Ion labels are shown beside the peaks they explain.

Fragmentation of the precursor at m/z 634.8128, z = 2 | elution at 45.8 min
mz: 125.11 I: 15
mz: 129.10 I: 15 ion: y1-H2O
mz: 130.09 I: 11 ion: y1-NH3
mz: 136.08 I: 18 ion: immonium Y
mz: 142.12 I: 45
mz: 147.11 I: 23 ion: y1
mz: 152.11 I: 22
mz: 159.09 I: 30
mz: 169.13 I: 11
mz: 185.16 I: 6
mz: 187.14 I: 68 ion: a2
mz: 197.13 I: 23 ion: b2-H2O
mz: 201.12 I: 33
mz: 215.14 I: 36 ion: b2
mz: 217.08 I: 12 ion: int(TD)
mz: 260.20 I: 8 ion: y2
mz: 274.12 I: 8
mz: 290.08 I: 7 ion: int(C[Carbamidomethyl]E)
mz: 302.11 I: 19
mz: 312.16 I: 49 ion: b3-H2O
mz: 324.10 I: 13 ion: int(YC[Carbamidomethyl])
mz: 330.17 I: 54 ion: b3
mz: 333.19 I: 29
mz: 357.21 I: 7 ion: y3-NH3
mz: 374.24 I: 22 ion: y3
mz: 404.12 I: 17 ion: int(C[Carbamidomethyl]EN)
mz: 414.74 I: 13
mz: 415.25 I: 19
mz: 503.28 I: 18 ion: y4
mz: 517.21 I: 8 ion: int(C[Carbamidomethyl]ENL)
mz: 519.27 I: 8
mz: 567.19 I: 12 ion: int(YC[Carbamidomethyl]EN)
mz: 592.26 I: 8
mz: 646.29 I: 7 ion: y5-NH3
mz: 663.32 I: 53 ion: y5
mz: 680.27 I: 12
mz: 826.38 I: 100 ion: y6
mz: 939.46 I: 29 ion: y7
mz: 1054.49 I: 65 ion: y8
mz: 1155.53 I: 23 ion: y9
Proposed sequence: LTDIYC[Carbamidomethyl]ENLK (confident)
Modifications: carbamidomethylation on C6; Formula: C55H89N13O19S; Calculated mass: 1267.6118 Da; Matched intensity: 72%; Species: Drosophila melanogaster

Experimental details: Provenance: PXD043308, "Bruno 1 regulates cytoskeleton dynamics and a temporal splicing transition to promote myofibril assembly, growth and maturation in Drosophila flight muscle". The sample was taken from Drosophila melanogaster. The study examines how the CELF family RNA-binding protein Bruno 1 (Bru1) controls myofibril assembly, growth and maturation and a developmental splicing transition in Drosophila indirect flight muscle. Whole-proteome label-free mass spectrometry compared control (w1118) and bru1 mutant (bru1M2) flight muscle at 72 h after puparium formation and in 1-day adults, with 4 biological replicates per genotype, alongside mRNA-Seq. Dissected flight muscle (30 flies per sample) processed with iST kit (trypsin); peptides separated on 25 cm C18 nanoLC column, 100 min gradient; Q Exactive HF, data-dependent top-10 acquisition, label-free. Experimental condition: material: flight muscle. Proteins were subjected to digestion with trypsin. Recorded with HCD fragmentation (instrument: Q Exactive HF).